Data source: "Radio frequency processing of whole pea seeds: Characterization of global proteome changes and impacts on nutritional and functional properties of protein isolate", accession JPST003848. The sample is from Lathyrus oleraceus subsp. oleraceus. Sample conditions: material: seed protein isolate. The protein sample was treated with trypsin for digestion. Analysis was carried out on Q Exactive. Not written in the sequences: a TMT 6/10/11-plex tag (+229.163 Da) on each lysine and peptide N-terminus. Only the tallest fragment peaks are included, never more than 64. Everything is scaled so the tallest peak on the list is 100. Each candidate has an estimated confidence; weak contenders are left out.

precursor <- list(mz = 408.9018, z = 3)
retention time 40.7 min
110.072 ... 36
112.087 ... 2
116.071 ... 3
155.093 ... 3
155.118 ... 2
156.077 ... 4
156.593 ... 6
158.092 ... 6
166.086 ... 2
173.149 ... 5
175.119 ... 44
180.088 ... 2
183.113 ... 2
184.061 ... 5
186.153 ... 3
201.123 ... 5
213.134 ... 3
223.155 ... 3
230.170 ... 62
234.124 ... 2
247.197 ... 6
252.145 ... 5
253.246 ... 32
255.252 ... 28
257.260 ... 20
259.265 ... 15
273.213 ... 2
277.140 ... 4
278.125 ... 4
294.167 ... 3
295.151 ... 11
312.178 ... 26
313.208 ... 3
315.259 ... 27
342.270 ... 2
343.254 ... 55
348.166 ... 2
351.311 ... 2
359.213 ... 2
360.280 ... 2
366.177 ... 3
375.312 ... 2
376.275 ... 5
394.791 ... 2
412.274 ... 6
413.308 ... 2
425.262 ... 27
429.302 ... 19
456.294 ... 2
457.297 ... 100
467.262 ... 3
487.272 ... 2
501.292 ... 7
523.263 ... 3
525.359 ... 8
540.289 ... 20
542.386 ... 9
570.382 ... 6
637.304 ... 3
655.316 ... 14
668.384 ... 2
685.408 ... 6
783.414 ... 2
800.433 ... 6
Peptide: LNIDDLHR
Conf.: 0.99
Precursor mass error: +0.9 ppm
Explained intensity: 71%
Bonds covered: 7 of 7
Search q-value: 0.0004
Protein match: Eukaryotic translation initiation factor isoform 4G-1 (KIW84_040287, A0A9D4X4U4)
Protein positions: 603-610
Residues the ladder does not order: none
Assigned peaks:
H immonium: 110.07
R-NH3 immonium: 112.09
y2++: 156.59
y1-NH3: 158.09
y1: 175.12
y3++: 213.13
cleaved tag: 230.17
y2-H2O: 294.17
y2-NH3: 295.15
y2: 312.18
a1: 315.26
b1: 343.25
internal-DLH: 366.18
y3: 425.26
a2: 429.30
b2: 457.30
y4-NH3: 523.26
y4: 540.29
a3: 542.39
b3: 570.38
y5-H2O: 637.30
y5: 655.32
b4-NH3: 668.38
b4: 685.41
b5-NH3: 783.41
b5: 800.43